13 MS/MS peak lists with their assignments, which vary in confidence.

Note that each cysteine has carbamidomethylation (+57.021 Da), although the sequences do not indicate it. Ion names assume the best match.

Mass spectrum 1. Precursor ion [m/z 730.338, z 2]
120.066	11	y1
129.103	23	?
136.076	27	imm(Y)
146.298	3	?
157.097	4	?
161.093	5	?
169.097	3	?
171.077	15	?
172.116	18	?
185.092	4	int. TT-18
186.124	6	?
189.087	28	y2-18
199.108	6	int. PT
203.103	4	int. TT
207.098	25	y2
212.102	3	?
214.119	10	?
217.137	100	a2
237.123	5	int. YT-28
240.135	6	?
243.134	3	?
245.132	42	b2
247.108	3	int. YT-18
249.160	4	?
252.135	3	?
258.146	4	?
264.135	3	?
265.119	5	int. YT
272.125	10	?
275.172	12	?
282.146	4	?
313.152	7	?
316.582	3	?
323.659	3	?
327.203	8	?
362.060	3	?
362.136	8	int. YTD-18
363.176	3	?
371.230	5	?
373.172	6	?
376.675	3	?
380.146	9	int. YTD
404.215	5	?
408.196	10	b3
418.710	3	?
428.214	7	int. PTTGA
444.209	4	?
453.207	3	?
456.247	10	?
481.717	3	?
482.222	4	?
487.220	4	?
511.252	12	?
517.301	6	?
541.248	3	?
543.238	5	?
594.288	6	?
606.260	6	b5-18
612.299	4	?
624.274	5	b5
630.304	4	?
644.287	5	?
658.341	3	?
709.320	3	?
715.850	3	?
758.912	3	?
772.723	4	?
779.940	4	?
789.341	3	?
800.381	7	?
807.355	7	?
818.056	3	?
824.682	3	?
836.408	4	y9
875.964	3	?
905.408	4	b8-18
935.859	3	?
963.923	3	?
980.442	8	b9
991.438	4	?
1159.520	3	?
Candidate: MIYTDPTTGATTST
Estimated probability: 0.90

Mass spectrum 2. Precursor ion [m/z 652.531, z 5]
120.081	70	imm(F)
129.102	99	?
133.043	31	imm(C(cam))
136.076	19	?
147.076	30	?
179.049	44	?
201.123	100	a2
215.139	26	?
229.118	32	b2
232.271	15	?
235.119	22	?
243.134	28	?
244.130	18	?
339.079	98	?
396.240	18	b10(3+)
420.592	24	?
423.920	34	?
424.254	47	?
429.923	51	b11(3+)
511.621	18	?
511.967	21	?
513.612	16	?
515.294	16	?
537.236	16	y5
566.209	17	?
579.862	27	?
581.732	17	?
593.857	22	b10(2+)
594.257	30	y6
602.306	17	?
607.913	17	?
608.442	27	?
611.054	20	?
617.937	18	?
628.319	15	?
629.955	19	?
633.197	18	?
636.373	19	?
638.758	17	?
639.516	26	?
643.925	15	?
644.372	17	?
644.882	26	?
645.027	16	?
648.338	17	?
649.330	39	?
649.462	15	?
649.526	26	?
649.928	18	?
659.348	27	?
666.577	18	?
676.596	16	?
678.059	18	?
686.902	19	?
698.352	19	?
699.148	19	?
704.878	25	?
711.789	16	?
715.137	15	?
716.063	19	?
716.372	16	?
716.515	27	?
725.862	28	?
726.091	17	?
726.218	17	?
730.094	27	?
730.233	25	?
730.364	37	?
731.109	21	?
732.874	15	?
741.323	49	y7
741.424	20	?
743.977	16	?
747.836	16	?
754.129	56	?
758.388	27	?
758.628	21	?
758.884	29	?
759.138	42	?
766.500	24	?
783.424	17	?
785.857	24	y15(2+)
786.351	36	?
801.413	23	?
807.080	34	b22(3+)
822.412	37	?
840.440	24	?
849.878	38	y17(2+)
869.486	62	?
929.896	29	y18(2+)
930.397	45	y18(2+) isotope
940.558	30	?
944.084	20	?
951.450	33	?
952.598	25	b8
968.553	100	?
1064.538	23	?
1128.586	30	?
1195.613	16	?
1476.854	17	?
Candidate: DLIKQRVVPHTLCGAGSNDRNSVFGDKSGM
Estimated probability: 0.90

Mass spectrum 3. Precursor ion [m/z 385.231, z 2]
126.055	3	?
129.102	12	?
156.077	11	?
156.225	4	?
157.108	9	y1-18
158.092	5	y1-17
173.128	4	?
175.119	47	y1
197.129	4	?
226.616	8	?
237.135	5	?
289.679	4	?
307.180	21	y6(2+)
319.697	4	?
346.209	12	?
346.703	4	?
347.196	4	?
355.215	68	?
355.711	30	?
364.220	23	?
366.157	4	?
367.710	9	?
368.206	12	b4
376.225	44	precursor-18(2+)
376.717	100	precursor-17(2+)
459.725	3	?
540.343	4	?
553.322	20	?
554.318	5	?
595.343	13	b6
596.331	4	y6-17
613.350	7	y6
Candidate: RGPGARR
Estimated probability: 0.15
Other contenders: DLVAPVR (0.10); something unlisted (0.75)

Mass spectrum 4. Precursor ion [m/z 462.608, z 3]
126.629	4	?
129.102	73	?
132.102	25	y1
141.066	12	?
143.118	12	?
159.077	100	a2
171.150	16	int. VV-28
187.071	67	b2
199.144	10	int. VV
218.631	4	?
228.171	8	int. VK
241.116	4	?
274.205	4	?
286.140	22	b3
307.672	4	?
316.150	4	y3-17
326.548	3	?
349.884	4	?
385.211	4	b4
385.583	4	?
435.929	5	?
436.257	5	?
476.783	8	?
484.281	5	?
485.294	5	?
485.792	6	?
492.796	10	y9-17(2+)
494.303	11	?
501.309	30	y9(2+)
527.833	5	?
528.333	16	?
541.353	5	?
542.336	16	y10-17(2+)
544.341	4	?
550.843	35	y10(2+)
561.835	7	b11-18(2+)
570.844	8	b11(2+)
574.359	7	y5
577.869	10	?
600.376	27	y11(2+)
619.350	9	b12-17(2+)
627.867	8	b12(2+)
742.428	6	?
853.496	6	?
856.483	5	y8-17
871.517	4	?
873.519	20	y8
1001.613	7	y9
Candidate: DAVVKNGKKISNL
Estimated probability: 0.99

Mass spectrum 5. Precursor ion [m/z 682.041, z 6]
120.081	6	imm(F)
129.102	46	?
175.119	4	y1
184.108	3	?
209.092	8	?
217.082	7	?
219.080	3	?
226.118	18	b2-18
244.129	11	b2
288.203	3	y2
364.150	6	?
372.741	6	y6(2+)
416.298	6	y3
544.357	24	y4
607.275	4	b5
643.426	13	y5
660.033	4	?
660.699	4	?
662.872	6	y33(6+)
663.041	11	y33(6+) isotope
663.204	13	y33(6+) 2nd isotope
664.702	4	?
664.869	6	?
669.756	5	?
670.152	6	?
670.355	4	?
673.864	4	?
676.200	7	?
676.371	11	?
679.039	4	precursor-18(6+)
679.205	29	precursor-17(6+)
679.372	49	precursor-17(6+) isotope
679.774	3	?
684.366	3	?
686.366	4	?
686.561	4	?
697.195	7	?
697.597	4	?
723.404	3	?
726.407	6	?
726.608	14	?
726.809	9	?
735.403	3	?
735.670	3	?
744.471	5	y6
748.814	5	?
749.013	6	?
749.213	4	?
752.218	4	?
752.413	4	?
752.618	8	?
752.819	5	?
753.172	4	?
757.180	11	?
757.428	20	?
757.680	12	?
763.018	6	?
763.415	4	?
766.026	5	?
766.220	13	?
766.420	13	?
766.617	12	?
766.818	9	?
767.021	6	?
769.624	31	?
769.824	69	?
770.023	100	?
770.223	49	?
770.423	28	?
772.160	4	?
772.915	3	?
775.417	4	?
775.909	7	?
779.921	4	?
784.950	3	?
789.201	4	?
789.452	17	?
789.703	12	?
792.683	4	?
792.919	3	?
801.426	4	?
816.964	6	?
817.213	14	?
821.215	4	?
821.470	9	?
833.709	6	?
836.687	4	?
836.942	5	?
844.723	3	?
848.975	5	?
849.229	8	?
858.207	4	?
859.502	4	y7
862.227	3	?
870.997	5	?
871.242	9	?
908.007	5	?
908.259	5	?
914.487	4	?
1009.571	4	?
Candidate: DKSEFAQQKSENVRKIKQLERSNKELNDTVQKLR
Estimated probability: 0.90

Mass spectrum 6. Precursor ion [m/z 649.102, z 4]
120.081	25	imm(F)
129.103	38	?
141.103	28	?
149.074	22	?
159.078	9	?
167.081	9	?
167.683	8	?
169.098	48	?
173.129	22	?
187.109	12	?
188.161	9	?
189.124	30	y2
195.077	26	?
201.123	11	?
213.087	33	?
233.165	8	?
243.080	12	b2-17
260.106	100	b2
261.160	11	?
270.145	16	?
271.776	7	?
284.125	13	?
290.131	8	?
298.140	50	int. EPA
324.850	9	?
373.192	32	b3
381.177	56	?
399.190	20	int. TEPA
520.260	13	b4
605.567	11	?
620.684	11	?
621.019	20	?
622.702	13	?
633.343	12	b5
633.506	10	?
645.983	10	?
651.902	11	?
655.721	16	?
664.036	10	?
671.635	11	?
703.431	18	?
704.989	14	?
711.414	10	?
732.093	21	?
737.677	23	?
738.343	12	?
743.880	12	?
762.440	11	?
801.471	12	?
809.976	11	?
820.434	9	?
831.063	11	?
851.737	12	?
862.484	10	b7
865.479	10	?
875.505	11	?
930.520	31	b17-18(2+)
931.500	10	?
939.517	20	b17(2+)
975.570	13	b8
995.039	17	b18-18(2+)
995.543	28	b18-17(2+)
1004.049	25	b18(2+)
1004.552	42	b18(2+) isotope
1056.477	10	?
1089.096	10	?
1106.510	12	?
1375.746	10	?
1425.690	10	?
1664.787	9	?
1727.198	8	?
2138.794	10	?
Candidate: MQIFIKTLTGKTITAETEPAETVA
Estimated probability: 0.90

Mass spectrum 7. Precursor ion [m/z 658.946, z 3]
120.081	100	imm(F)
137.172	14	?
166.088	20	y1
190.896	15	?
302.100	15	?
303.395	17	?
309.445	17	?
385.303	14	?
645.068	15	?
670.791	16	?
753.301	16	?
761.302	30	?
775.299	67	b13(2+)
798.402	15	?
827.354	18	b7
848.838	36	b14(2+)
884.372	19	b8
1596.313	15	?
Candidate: DRLPDDDGACCHHFIF
Estimated probability: 0.90

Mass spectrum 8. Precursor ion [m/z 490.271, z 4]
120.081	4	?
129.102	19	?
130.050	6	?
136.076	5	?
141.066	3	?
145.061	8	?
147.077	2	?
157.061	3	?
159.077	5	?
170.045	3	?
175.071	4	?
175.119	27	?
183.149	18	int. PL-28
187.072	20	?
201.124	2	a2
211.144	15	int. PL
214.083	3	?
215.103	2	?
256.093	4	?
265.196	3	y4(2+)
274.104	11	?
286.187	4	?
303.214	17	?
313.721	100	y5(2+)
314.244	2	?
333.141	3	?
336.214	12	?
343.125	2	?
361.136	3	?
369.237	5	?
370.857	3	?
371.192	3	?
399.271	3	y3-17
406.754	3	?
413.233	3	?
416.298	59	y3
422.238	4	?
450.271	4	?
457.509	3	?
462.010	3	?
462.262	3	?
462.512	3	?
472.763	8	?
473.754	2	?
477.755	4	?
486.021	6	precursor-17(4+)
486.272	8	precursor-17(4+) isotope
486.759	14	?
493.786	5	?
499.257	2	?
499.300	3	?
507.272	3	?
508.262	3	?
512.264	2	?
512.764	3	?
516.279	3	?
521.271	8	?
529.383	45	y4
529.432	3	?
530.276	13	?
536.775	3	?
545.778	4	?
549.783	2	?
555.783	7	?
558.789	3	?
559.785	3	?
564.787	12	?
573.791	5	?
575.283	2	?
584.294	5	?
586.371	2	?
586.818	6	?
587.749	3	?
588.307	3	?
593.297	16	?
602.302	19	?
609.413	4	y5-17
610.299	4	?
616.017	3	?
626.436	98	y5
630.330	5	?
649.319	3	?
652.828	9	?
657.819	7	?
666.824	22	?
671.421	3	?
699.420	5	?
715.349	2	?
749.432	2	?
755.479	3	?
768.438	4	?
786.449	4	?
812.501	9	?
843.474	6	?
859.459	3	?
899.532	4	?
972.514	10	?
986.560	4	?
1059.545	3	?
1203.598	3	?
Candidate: DLTVKM(+15.99)SDRGGGVPLRKI
Estimated probability: 0.60
Other contenders: something unlisted (0.40)

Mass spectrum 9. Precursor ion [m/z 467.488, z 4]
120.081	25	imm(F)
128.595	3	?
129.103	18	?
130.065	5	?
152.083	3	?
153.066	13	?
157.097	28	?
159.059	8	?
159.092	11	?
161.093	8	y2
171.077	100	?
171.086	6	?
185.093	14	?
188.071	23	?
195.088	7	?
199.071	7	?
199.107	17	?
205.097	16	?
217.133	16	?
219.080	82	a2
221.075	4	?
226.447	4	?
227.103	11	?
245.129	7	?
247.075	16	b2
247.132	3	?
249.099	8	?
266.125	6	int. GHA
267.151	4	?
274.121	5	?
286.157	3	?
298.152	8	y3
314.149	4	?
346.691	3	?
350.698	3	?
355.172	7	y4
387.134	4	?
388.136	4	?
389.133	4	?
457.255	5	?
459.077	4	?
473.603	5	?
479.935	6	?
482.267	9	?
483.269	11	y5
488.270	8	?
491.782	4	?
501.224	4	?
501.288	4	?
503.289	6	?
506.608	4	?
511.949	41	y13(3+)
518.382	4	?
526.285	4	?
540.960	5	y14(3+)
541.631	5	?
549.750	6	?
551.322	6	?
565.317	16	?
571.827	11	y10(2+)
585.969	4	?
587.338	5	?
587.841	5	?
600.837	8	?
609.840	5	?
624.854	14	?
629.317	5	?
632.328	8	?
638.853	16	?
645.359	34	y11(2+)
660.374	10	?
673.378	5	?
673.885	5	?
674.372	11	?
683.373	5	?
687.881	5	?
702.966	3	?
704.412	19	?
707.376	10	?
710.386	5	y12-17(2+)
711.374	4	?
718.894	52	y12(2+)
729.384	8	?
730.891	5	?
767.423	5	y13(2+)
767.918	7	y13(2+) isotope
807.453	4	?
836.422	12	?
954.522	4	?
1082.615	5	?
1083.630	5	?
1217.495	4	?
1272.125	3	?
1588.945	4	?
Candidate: DMSPFFLRQYVKGHAA
Estimated probability: 0.99

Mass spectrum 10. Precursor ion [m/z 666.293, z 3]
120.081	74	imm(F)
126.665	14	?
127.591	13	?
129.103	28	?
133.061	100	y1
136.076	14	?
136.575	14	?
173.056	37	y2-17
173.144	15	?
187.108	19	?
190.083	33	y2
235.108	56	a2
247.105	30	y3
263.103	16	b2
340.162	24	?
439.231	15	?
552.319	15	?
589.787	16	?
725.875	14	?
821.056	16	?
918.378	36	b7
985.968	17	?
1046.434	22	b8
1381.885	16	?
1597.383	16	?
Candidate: DFFEHNQQLTDVEFGGN
Estimated probability: 0.90

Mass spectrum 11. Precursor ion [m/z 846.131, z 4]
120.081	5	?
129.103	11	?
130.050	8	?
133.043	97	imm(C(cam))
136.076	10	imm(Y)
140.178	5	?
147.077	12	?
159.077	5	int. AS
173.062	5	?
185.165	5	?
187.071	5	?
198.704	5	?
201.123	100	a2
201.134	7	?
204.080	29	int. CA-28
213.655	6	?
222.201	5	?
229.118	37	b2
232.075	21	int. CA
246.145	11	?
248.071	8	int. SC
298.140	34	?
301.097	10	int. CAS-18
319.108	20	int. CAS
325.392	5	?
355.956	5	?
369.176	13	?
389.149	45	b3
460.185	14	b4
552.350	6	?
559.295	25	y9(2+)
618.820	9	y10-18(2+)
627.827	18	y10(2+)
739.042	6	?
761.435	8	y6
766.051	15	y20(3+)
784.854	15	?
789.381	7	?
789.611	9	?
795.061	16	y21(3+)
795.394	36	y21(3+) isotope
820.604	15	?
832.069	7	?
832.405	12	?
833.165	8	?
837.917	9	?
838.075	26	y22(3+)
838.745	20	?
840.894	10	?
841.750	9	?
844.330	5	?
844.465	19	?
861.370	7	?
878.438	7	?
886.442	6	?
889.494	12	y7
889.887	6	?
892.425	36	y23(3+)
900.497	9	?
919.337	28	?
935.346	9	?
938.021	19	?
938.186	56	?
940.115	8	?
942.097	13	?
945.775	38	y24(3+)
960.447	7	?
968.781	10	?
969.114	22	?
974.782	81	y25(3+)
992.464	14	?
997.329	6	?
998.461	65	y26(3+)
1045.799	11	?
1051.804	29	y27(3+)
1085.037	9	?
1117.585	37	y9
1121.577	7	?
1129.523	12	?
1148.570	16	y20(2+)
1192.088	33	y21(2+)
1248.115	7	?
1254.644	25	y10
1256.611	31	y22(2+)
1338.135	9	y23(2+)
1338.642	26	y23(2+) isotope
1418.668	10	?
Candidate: DLCASCYESGATTTRHTTDHPMQCILTRV
Estimated probability: 0.90

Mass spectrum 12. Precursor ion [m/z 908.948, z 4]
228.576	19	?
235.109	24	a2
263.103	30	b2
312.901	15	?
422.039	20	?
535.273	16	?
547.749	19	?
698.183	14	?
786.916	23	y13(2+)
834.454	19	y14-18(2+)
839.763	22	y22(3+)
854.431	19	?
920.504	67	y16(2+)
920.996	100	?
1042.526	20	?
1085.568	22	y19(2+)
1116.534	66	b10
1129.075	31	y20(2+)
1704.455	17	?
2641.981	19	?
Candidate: DFLQGRMPGNPYSSNEPGIGPLMRDIKNKICQ
Estimated probability: 0.60
Other contenders: something unlisted (0.40)

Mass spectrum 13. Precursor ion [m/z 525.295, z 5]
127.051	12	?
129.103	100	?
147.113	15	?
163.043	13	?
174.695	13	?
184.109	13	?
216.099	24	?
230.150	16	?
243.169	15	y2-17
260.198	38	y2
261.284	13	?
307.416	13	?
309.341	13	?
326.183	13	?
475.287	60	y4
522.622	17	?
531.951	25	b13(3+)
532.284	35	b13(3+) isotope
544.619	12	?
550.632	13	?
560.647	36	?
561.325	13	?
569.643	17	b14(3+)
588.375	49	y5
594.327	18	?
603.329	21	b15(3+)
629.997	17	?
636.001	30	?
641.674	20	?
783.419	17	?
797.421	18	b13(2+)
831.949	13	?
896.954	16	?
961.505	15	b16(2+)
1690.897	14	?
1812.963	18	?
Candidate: DKDKLKTCTFKDIITNLLNTKL
Estimated probability: 0.90

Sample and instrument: Protein digestion was performed with Asp-N. Tandem mass spectra were obtained on Orbitrap Exploris 480 by means of HCD fragmentation.